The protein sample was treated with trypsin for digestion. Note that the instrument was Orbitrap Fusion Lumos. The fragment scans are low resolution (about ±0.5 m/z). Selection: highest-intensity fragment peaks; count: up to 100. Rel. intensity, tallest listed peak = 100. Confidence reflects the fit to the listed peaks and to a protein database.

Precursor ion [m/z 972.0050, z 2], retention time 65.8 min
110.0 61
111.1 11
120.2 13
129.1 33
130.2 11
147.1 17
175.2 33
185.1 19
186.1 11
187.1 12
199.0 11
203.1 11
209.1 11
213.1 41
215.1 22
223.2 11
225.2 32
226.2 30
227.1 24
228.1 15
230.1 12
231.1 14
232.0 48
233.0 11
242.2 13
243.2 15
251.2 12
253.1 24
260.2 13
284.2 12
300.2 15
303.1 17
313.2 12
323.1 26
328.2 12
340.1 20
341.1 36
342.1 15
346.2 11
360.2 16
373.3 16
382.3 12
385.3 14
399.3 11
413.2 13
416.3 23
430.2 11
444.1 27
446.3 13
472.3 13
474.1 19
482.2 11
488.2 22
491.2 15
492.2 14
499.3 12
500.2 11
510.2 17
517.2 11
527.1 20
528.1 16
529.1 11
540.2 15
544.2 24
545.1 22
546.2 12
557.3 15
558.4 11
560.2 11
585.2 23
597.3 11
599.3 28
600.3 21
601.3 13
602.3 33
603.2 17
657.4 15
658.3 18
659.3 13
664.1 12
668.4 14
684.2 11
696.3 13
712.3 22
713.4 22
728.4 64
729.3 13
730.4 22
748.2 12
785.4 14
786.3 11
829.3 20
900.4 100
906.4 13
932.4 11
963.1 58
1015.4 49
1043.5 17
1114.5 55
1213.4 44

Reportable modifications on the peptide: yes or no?
No reportable modification.

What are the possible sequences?
KPDFNQVVDGDALQLAGR
ID confidence: almost certain

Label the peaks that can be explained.
y1 = 175.2, y2 = 232.0, y3 = 303.1, a3 = 313.2, b3-H2O = 323.1, b3 = 341.1, b4 = 488.2, y5 = 544.2, b5-NH3 = 585.2, b5 = 602.3, b5 iso1 = 603.2, y6 = 657.4, b6-H2O = 712.3, y7 = 728.4, y7 iso1 = 729.3, b6 = 730.4, b7 = 829.3, y9 = 900.4, precursor-H2O++ = 963.1, y10 = 1015.4, b9 = 1043.5, y11 = 1114.5, y12 = 1213.4

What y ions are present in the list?
y1, y2, y3, y5, y6, y7, y9, y10, y11 and y12.